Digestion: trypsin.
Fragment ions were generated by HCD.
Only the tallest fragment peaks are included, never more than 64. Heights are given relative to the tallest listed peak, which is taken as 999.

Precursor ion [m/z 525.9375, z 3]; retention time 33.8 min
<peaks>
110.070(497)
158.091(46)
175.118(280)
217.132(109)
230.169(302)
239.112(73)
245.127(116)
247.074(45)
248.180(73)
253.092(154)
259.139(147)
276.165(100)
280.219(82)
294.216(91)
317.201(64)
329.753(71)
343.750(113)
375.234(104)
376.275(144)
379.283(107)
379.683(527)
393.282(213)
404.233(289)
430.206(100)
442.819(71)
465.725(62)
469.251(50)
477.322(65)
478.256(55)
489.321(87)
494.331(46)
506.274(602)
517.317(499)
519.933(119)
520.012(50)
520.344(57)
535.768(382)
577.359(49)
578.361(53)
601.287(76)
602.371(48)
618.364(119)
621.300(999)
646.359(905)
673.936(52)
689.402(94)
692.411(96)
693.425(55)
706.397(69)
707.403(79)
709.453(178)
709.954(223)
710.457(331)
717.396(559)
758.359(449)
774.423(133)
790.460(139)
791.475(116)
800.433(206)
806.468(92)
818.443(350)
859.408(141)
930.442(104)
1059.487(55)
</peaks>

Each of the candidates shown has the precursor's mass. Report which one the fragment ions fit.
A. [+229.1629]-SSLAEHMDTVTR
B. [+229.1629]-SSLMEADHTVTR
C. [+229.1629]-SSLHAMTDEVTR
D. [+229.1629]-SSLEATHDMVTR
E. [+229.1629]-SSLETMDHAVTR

(D)

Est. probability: 0.99
Peaks accounted for: 110.07: imm. H, 158.09: y1-NH3, 175.12: y1, 230.17: whole tag, 239.11: TH internal, 245.13: y4-NH3++, 247.07: DM internal, 253.09: HD internal, 259.14: y2-NH3, 276.17: y2, 317.20: b1, 375.23: y3, 379.68: y6++, 404.23: b2, 430.21: y7++, 465.73: y8++, 469.25: b7-H2O++, 478.26: b7++, 489.32: a3, 506.27: y4, 517.32: b3, 519.93: prec-H2O+++, 535.77: b8++, 601.29: b9++, 618.36: a4, 621.30: y5, 646.36: b4, 689.40: a5, 717.40: b5, 758.36: y6, 800.43: b6-H2O, 818.44: b6, 859.41: y7, 930.44: y8, 1059.49: y9